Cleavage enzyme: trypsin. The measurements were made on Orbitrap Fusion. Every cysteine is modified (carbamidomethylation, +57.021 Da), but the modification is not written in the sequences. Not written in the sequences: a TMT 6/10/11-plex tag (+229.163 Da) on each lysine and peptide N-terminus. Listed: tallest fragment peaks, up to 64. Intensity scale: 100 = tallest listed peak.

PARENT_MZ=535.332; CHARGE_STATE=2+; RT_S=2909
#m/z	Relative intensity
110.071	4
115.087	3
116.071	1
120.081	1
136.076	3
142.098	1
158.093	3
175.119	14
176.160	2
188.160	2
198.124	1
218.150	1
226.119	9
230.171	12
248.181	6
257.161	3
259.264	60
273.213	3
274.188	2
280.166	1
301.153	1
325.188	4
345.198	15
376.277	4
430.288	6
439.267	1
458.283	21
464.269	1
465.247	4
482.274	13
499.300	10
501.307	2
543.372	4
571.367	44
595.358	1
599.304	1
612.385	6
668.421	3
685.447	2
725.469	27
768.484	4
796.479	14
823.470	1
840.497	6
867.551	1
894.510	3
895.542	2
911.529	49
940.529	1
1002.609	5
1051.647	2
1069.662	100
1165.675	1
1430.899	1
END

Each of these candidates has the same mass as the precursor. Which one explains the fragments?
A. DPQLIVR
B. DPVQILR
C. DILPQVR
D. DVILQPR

C, which is DILPQVR.

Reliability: near certain
Ion assignments: y1-NH3 158.093 | y1 175.119 | whole tag 230.171 | y2-NH3 257.161 | y2 274.188 | internal PQV 325.188 | b1 345.198 | a2 430.288 | b2 458.283 | y4-NH3 482.274 | y4 499.300 | a3 543.372 | b3 571.367 | y5-NH3 595.358 | y5 612.385 | b4 668.421 | y6 725.469 | a5 768.484 | b5 796.479 | a6 867.551 | b6 895.542 | parent 1069.662